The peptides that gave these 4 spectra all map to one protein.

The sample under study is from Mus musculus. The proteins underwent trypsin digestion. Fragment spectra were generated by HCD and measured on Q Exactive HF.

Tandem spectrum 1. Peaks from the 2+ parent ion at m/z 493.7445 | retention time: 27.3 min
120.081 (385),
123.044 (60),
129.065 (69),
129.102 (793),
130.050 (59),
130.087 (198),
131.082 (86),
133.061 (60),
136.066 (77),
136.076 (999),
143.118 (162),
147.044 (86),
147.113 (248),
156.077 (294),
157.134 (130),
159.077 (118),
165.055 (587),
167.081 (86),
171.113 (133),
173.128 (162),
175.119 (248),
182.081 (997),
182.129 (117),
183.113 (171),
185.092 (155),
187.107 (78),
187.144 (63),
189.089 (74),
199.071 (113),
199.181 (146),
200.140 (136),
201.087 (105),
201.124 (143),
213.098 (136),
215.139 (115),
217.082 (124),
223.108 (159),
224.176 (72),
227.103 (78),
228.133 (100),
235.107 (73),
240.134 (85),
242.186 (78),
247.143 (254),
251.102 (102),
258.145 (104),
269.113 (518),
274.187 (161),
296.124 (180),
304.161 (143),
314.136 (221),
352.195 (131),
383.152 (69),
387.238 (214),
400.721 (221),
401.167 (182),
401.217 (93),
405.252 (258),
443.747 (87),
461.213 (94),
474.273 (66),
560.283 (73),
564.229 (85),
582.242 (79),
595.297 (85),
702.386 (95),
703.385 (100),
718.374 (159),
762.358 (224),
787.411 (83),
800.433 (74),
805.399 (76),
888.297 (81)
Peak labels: 182.081: y1 +Y, 269.113: y2 +S, 582.242: y5 +PSE, 242.186: b2 +KL, 405.252: b3 +Y, 718.374: b6 +PSE, 805.399: b7 +S, 251.102: y2-H2O, 564.229: y5-H2O, 224.176: b2-H2O, 387.238: b3-H2O, 787.411: b7-H2O, 296.124: int. PSE-H2O, 314.136: int. PSE, 401.167: int. PSES, 136.076: immonium Y
Call: KLYPSESY - 95%

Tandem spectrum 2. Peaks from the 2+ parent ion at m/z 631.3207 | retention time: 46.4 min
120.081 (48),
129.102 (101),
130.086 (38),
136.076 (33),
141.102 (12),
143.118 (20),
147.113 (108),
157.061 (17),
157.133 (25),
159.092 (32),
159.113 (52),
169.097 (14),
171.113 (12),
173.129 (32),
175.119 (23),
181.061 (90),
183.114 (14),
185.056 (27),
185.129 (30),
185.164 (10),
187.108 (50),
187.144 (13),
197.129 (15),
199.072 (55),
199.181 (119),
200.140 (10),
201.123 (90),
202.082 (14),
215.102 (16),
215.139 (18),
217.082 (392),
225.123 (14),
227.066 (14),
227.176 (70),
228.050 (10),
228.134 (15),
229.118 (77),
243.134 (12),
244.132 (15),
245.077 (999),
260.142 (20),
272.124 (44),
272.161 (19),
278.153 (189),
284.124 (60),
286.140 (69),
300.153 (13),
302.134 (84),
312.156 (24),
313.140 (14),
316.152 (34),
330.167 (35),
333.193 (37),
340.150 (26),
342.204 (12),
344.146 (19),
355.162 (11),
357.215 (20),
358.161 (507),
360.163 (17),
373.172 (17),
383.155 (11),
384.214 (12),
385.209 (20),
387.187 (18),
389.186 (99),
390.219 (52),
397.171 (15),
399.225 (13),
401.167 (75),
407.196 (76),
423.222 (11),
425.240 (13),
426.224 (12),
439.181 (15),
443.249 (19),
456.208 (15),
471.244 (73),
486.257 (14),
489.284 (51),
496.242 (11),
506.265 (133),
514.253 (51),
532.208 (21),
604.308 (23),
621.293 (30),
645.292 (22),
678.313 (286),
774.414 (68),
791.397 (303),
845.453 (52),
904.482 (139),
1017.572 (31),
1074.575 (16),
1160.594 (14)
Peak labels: 147.113: y1 +K, 278.153: y2 +M, 407.196: y3 +E, 506.265: y4 +V, 621.293: y5 +D, 678.313: y6 +G, 791.397: y7 +I, 904.482: y8 +L, 1017.572: y9 +L, 245.077: b2 +DE, 358.161: b3 +L, 471.244: b4 +L, 129.102: y1-H2O, 130.086: y1-NH3, 260.142: y2-H2O, 389.186: y3-H2O, 227.066: b2-H2O, 340.150: b3-H2O, 217.082: a2, 330.167: a3, 443.249: a4, 143.118: int. IG-CO, 171.113: int. IG, 187.108: int. DV-CO, 199.181: int. LL-CO, 201.123: int. VE-CO, 215.102: int. DV, 215.139: int. EL-CO, 225.123: int. EL-H2O, 227.176: int. LL, 229.118: int. VE, 243.134: int. EL, 272.124: int. GDV, 286.140: int. IGD, 344.146: int. DVE, 385.209: int. IGDV, 399.225: int. LIGD, 401.167: int. GDVE
Call: DELLIGDVEMK - 99%

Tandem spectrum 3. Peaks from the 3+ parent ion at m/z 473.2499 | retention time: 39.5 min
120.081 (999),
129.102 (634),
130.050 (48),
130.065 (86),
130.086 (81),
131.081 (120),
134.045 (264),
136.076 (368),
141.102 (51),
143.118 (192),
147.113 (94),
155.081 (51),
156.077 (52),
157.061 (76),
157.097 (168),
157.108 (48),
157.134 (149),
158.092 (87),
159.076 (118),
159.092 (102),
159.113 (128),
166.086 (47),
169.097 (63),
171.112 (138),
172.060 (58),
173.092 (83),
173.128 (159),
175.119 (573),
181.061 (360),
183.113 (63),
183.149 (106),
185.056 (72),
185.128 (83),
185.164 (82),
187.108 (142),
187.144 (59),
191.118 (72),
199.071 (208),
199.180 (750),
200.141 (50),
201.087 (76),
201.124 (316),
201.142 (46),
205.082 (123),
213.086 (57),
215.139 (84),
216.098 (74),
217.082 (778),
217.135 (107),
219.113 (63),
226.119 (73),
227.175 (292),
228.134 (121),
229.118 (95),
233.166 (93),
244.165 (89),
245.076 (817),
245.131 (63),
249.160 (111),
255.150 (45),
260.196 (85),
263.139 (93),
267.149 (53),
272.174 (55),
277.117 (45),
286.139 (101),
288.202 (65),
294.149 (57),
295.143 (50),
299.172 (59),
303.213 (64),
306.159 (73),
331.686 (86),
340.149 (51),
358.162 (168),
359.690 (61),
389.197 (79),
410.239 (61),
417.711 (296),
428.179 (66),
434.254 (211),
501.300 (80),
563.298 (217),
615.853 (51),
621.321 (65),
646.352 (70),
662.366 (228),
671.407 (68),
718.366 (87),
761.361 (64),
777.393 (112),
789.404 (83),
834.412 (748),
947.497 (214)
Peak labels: 175.119: y1 +R, 303.213: y2 +K, 434.254: y3 +M, 563.298: y4 +E, 662.366: y5 +V, 331.686: y5++, 777.393: y6 +D, 389.197: y6++, 834.412: y7 +G, 417.711: y7++, 947.497: y8 +I, 245.076: b2 +DE, 358.162: b3 +L, 157.108: y1-H2O, 158.092: y1-NH3, 340.149: b3-H2O, 217.082: a2, 286.139: int. IGD
Call: DELLIGDVEMKR - 99%

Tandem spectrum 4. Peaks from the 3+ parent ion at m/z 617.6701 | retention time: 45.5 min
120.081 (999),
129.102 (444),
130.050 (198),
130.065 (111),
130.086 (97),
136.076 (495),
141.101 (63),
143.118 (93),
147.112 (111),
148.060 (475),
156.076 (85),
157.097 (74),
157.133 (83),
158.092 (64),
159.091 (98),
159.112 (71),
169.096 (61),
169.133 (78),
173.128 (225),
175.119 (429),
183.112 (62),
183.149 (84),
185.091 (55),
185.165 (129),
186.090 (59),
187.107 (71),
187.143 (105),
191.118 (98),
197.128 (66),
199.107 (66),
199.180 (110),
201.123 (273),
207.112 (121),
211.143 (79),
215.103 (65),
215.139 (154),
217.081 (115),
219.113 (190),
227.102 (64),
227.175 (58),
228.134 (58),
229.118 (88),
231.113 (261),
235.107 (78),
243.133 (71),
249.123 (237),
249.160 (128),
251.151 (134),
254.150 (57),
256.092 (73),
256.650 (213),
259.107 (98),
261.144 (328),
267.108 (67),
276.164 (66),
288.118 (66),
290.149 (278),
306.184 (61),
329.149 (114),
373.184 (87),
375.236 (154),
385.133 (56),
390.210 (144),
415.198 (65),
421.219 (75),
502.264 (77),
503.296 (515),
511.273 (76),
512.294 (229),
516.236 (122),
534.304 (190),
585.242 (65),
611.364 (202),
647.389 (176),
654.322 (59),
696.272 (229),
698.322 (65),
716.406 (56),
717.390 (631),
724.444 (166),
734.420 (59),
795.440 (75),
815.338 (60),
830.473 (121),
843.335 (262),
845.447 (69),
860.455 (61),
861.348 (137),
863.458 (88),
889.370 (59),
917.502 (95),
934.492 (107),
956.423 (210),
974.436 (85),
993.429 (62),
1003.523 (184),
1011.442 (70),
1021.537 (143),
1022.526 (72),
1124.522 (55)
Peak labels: 175.119: y1 +R, 276.164: y2 +T, 390.210: y3 +N, 503.296: y4 +L, 717.390: y6 +VD, 830.473: y7 +L, 917.502: y8 +S, 185.091: b2 +SP, 421.219: b4 +VH, 534.304: b5 +L, 647.389: b6 +I, 734.420: b7 +S, 863.458: b8 +E, 934.492: b9 +A, 1021.537: b10 +S, 511.273: b10++, 158.092: y1-NH3, 373.184: y3-NH3, 716.406: b7-H2O, 845.447: b8-H2O, 1003.523: b10-H2O, 502.264: b10-H2O++, 157.097: a2, 288.118: int. SEA
Call: SPVHLISEASLVDLNTR - 99%

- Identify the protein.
  Mitochondrial amidoxime reducing component 2 (Mtarc2, Q922Q1).

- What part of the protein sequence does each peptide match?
  KLYPSESY (193-200), SPVHLISEASLVDLNTR (212-228), DELLIGDVEMK (256-266), DELLIGDVEMKR (256-267).

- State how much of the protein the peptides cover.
  11% of the sequence (37 out of 338 residues).